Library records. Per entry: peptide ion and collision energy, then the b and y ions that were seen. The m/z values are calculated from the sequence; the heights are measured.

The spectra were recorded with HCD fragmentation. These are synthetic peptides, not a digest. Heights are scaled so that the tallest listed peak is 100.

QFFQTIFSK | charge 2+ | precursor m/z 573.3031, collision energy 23
147.113:12 = y1 / 234.145:39 = y2 / 276.134:50 = b2 / 362.205:8 = y6++ / 381.213:70 = y3 / 423.203:22 = b3
435.740:47 = y7++ / 494.297:34 = y4 / 509.274:4 = y8++ / 551.261:2 = b4 / 595.345:100 = y5 / 652.309:2 = b5
723.404:55 = y6 / 765.393:2 = b6 / 870.472:82 = y7 / 912.461:2 = b7 / 999.493:2 = b8 / 1017.540:11 = y8

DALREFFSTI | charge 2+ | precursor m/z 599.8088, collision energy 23
132.102:34 = y1 / 187.071:6 = b2 / 233.150:71 = y2 / 300.155:2 = b3 / 320.182:23 = y3 / 366.687:3 = b6++
440.222:13 = b7++ / 456.257:8 = b4 / 467.250:9 = y4 / 483.738:8 = b8++ / 534.261:5 = b9++ / 585.299:7 = b5
614.318:2 = y5 / 732.367:42 = b6 / 879.436:100 = b7 / 899.462:8 = y7 / 966.468:89 = b8 / 1012.546:6 = y8
1067.516:77 = b9

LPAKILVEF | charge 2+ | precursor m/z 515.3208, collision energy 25
166.086:34 = y1 / 211.144:6 = b2 / 282.181:2 = b3 / 295.129:10 = y2 / 368.260:2 = b7++ / 394.197:3 = y3
410.276:3 = b4 / 432.781:13 = b8++ / 458.779:100 = y8++ / 523.360:5 = b5 / 620.365:1 = y5 / 636.444:9 = b6
735.513:29 = b7 / 748.460:3 = y6 / 819.497:20 = y7 / 864.555:26 = b8 / 916.550:21 = y8

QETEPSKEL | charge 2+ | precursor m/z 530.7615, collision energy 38
132.102:22 = y1 / 258.108:20 = b2 / 261.145:4 = y2 / 287.166:11 = y5++ / 359.156:6 = b3 / 389.239:39 = y3
465.214:5 = b8++ / 476.271:23 = y4 / 488.199:2 = b4 / 573.324:100 = y5 / 702.367:4 = y6 / 803.415:6 = y7
932.457:2 = y8

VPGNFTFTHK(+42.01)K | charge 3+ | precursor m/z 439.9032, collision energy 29
147.113:12 = y1 / 197.128:9 = b2 / 227.642:9 = y3++ / 278.166:14 = y4++ / 317.218:37 = y2 / 351.700:9 = y5++
368.193:5 = b4 / 402.224:5 = y6++ / 454.277:43 = y3 / 475.758:18 = y7++ / 515.261:5 = b5 / 532.780:14 = y8++
555.325:57 = y4 / 561.291:61 = y9++ / 609.817:100 = y10++ / 702.393:43 = y5 / 803.441:43 = y6 / 950.509:16 = y7
1064.552:5 = y8 / 1121.574:9 = y9

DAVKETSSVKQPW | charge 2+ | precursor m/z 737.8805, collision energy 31
187.071:4 = b2 / 205.097:9 = y1 / 286.140:4 = b3 / 302.150:100 = y2 / 414.235:1 = b4 / 430.208:3 = y3
543.277:6 = b5 / 558.303:3 = y4 / 587.309:8 = b11++ / 595.314:6 = y10++ / 635.836:4 = b12++ / 644.325:3 = b6
644.848:3 = y11++ / 680.367:1 = y12++ / 731.357:2 = b7 / 818.389:2 = b8 / 831.436:1 = y7 / 917.457:5 = b9
932.484:2 = y8 / 1045.552:7 = b10 / 1061.526:3 = y9 / 1173.611:20 = b11 / 1189.621:2 = y10

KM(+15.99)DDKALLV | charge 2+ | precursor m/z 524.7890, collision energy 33
118.086:17 = y1 / 231.170:100 = y2 / 276.138:10 = b2 / 317.647:4 = b5++ / 344.254:2 = y3 / 353.165:20 = b6++
391.165:10 = b3 / 409.707:89 = b7++ / 466.250:46 = b8++ / 506.192:29 = b4 / 543.386:5 = y5 / 634.286:36 = b5
658.413:6 = y6 / 705.324:48 = b6 / 773.440:14 = y7 / 818.408:80 = b7 / 920.476:14 = y8 / 931.492:8 = b8

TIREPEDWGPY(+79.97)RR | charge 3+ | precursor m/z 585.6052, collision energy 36
175.119:13 = y1 / 215.139:5 = b2 / 336.155:16 = y4++ / 364.666:21 = y5++ / 371.240:5 = b3 / 421.206:2 = b7++
457.705:100 = y6++ / 500.283:9 = b4 / 515.219:10 = y7++ / 542.757:1 = b9++ / 574.250:4 = y3 / 597.336:2 = b5
628.266:13 = y9++ / 671.302:12 = y4 / 726.378:10 = b6 / 728.324:16 = y5 / 841.405:78 = b7 / 914.403:2 = y6
1027.484:5 = b8 / 1084.506:2 = b9

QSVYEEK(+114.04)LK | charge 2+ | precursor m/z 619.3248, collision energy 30
147.113:18 = y1 / 216.098:21 = b2 / 260.197:12 = y2 / 315.166:15 = b3 / 462.245:24 = y6++ / 478.230:1 = b4
502.335:25 = y3 / 511.779:4 = y7++ / 631.377:54 = y4 / 736.315:1 = b6 / 760.420:77 = y5 / 923.483:100 = y6
1022.552:42 = y7 / 1109.584:17 = y8

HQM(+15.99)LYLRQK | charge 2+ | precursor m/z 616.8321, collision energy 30
147.113:7 = y1 / 266.125:100 = b2 / 275.171:7 = y2 / 413.160:6 = b3 / 431.272:21 = y3 / 479.750:11 = b7++
543.779:20 = b8++ / 544.357:19 = y4 / 548.303:48 = y8++ / 689.308:7 = b5 / 707.420:27 = y5 / 820.504:45 = y6
967.539:81 = y7 / 1095.598:50 = y8

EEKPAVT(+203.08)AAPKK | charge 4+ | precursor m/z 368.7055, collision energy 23
147.113:7 = y1 / 186.634:6 = y3++ / 222.152:11 = y4++ / 257.671:13 = y5++ / 275.208:8 = y2 / 327.676:1 = b6++
372.261:93 = y3 / 443.298:67 = y4 / 514.335:100 = y5 / 555.277:9 = b5 / 654.346:11 = b6

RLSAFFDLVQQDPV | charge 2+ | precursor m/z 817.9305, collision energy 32
215.139:100 = y2 / 270.192:1 = b2 / 330.166:13 = y3 / 357.224:2 = b3 / 419.216:1 = b7++ / 428.262:3 = b4
458.225:2 = y4 / 475.758:3 = b8++ / 575.330:5 = b5 / 586.283:2 = y5 / 653.351:1 = b11++ / 710.865:1 = b12++
722.398:5 = b6 / 837.425:34 = b7 / 950.509:27 = b8 / 1049.578:33 = b9 / 1177.636:15 = b10 / 1305.695:13 = b11
1420.722:50 = b12

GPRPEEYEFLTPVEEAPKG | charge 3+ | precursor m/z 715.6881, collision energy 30
204.134:6 = y2 / 301.187:29 = y3 / 311.183:5 = b3 / 333.664:1 = b6++ / 372.224:14 = y4 / 413.719:47 = y8++
415.196:6 = b7++ / 464.243:17 = y9++ / 479.717:21 = b8++ / 501.267:10 = y5 / 537.278:5 = b5 / 553.251:28 = b9++
609.793:9 = b10++ / 630.309:16 = y6 / 660.317:15 = b11++ / 666.321:17 = b6 / 729.378:9 = y7 / 740.372:1 = y13++
826.430:100 = y8 / 829.384:12 = b7 / 927.478:42 = y9 / 958.427:52 = b8 / 1040.562:9 = y10 / 1105.495:37 = b9
1187.631:4 = y11 / 1218.579:11 = b10 / 1319.627:8 = b11